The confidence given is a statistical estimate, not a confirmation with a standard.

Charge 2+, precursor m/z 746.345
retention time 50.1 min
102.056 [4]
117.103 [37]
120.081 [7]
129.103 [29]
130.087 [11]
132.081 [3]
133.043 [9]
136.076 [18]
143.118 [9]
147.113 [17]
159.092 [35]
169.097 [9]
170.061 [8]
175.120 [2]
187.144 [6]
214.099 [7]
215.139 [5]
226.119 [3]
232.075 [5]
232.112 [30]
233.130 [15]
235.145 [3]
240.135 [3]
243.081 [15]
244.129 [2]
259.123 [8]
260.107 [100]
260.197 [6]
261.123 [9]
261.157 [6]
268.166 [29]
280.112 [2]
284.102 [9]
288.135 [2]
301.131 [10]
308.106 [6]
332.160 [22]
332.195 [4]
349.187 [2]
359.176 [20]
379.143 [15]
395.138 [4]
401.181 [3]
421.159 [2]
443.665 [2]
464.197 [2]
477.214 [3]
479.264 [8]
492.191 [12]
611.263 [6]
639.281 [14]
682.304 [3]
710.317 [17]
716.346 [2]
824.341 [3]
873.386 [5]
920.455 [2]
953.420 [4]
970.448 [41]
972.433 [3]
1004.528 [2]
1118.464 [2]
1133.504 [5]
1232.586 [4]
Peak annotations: 120.08 -> F immonium, 129.10 -> y1-H2O, 130.09 -> y1-NH3, 133.04 -> C(cam) immonium, 136.08 -> Y immonium, 147.11 -> y1, 232.08 -> int AC(cam), 232.11 -> a2, 233.13 -> int YP-CO, 244.13 -> y2-NH3, 260.11 -> b2, 261.12 -> int YP, 261.16 -> y2, 280.11 -> int C(cam)F-CO, 308.11 -> int C(cam)F, 332.16 -> int PYA, 332.20 -> y3, 359.18 -> b3, 379.14 -> int AC(cam)F, 395.14 -> int YAC(cam), 477.21 -> y8-NH3^2, 479.26 -> y4, 492.19 -> int PYAC(cam), 639.28 -> y5, 710.32 -> y6, 873.39 -> y7, 953.42 -> y8-NH3, 970.45 -> y8, 1133.50 -> y9, 1232.59 -> y10
Shortlist:
* VC(cam)VYPYAC(cam)FANK - 0.99
Mods: carbamidomethylation on C2 and carbamidomethylation on C8
Formula: C68H98N16O18S2
Bond coverage: 10 of 11
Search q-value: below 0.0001
Protein match: Endonuclease/exonuclease/phosphatase domain-containing protein (HMPREF9195_00879, A0AA87NV39)
Protein positions: 530-541
Measured neutral mass: 1490.675 Da
Stretches of unproven order: V1-C2

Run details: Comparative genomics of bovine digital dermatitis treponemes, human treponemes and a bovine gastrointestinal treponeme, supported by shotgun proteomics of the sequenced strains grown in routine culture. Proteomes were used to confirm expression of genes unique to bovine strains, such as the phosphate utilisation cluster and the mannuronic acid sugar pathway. The sample: material: cell pellet. The proteins were cleaved with trypsin. Mass spectrometer: Q Exactive.